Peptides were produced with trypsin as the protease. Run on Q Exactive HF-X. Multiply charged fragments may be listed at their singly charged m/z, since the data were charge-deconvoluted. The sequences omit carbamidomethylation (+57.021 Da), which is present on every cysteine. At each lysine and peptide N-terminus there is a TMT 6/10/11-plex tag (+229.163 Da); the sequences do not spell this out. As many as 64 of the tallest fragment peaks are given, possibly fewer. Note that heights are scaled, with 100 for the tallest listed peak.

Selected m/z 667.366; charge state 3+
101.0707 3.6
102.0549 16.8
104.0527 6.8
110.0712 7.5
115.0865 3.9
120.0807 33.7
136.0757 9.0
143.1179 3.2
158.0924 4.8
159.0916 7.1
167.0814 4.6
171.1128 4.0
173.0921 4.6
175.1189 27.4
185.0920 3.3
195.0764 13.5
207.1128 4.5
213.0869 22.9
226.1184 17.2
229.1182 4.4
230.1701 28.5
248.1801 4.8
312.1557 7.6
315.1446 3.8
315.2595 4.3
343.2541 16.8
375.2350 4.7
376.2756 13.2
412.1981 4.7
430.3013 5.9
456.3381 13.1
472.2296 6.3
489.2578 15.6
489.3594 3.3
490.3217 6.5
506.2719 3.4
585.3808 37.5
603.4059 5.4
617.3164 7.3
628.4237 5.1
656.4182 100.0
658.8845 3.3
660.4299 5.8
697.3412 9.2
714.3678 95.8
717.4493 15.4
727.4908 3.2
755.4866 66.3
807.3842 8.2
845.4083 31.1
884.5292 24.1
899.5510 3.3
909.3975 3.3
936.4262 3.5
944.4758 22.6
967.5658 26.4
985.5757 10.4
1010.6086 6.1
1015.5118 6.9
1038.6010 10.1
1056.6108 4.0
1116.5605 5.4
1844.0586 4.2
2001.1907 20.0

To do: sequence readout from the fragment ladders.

Precursor (3+) at m/z 667.366: neutral mass 1999.076 Da.

y ions read from the C-terminal end; the starting point is water plus a proton (19.018):
y1 175.1189: +156.1011 = R
y3 489.2578: +314.1389 = a gap that could be Q + W
y4 617.3164: +128.0586 = Q
y5 714.3678: +97.0514 = P
y6 845.4083: +131.0405 = M
y7 944.4758: +99.0675 = V
y8 1015.5118: +71.0360 = A
y9 1116.5605: +101.0487 = T
From the end of the y ladder to the whole peptide (MH+): 883.52 = an unresolved gap

In the b series, reading runs from the N-terminus and begins at a proton (1.007):
b1 343.2541: +342.2468 = L/I with the terminal +229.16
b2 456.3381: +113.0840 = L/I
b3 585.3808: +129.0427 = E
b4 656.4182: +71.0374 = A
b5 755.4866: +99.0684 = V
b6 884.5292: +129.0426 = E
b7 985.5757: +101.0465 = T
b8 1056.6108: +71.0351 = A

Partial sequence: LLEAVETAVMPQ[gap 314.1389]R. I and L are not distinguished.

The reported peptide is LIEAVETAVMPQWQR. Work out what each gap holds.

314.1389 = WQ (calculated 314.138)
Its calculated mass is 1999.076 Da, and the precursor gives 1999.076.

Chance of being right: 99%
Annotated peaks:
175.1189 y1
489.2578 y3
617.3164 y4
714.3678 y5
845.4083 y6
944.4758 y7
1015.5118 y8
1116.5605 y9
343.2541 b1
456.3381 b2
585.3808 b3
656.4182 b4
755.4866 b5
884.5292 b6
985.5757 b7
1056.6108 b8
158.0924 y1-17
472.2296 y3-17
697.3412 y5-17
967.5658 b7-18
1038.6010 b8-18
315.2595 a1
628.4237 a4
727.4908 a5
143.1179 int(AV-28)
171.1128 int(AV)
173.0921 int(TA)
226.1184 int(PQ)
229.1182 int(VE)
315.1446 int(QW)
412.1981 int(PQW)
101.0707 Q immonium
102.0549 E immonium
104.0527 M immonium
159.0916 W immonium
230.1701 cleaved tag